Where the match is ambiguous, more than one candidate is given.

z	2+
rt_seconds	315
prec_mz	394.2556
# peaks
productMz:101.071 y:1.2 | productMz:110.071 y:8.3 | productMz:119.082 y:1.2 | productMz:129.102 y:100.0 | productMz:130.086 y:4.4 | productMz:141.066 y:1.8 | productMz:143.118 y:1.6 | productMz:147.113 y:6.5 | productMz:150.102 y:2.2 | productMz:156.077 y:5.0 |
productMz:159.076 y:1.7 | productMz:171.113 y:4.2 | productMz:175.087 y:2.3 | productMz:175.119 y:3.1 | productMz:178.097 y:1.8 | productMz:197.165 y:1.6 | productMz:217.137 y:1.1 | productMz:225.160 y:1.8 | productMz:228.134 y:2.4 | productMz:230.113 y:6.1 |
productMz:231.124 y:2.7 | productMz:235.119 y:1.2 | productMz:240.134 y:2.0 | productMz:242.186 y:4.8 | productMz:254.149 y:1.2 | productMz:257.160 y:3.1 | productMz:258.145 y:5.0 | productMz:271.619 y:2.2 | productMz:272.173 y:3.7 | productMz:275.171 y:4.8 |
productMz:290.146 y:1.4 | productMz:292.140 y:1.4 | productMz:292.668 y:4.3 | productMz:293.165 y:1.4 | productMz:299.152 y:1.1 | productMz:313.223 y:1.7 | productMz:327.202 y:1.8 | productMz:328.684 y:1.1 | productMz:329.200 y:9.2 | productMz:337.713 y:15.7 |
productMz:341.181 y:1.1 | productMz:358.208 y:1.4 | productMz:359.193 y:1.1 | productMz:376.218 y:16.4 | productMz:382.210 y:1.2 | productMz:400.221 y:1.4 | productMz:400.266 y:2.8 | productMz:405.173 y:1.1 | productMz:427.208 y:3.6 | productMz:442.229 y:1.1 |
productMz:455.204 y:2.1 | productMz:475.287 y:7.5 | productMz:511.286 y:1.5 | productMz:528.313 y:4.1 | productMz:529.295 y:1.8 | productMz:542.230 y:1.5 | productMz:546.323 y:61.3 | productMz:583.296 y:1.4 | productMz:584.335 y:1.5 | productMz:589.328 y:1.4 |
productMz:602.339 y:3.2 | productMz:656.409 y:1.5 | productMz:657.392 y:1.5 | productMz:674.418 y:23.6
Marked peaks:
y1 147.113
y2 275.171
y3 376.218
y4 475.287
y5 546.323
y6 674.418
y6^2 337.713
b2 242.186
b3 313.223
y1-H2O 129.102
y1-NH3 130.086
y2-H2O 257.160
y2-NH3 258.145
y3-H2O 358.208
y3-NH3 359.193
y5-H2O 528.313
y5-NH3 529.295
y6-H2O 656.409
y6-NH3 657.392
y6-NH3^2 329.200
b2-NH3 225.160
int AV-CO 143.118
int AV 171.113
int TQ 230.113
int AVTQ 400.221
Imm-Q 101.071
Hits:
#1 IKAVTQK	98%
Formula: C35H66N10O10; Mass error: +0.4 ppm; Matched intensity: 78%; Stretches of unproven order: none

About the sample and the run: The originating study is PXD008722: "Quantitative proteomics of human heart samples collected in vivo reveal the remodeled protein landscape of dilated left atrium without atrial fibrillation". The sample was obtained from Homo sapiens. Experimental condition: material: right atrium biopsy; clinical group: mitral valve regurgitation; fraction: 8. Cleavage enzyme: trypsin. Instrument: Q Exactive; fragmentation: HCD.